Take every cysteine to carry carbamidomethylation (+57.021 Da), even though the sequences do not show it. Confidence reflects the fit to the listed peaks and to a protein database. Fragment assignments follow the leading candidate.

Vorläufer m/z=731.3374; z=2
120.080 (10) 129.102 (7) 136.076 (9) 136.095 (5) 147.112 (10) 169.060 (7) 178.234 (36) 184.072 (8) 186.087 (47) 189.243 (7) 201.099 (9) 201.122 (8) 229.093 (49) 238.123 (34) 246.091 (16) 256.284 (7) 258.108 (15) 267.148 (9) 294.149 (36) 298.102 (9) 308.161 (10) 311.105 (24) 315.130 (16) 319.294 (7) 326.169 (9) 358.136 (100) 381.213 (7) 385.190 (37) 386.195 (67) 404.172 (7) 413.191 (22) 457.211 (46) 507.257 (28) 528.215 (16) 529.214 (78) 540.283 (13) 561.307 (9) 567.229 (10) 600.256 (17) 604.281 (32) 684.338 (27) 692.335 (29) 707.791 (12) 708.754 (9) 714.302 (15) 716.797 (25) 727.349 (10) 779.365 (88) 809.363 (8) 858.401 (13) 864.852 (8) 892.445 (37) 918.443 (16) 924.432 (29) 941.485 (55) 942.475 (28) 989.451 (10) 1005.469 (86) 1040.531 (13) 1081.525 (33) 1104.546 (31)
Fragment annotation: y1 +K 147.112 | y2 +M[Oxidation] 294.149 | y4 +FY 604.281 | y7 +SNI 918.443 | y9 +VS 1104.546 | b2 +[Carbamyl]-GQ 229.093 | b3 +E 358.136 | b4 +V 457.211 | b8 858.401 | b9 +F 1005.469 | y1-H2O 129.102 | y4-CH4SO 540.283 | a2 201.099 | imm. F 120.080 | imm. Y 136.076
Rank 1: [Carbamyl]-GQEVSSNIFYM[Oxidation]K
Posterior probability: 85%
Alternatives: none of these 15%
Modified residues: carbamylation on the N-terminus and oxidation on M11
Calculated monoisotopic mass: 1460.6606 Da
Share of listed intensity explained: 32%
Bond coverage: 8 of 11
Measured neutral mass: 1460.660 Da

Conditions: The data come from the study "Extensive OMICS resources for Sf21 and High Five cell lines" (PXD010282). The study covers Spodoptera frugiperda and Trichoplusia ni. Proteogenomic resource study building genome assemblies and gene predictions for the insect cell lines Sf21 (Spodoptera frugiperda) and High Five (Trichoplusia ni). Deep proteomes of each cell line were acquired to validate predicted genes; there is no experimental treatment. Sample details: strain: High Five; material: cells; extract: tryptic peptides, high pH reversed-phase prefractionated; method: MaxQuant Andromeda peak list, HCD FTMS. The peptides result from digestion with trypsin. The software merged each recognised isotope cluster into one peak at charge 1.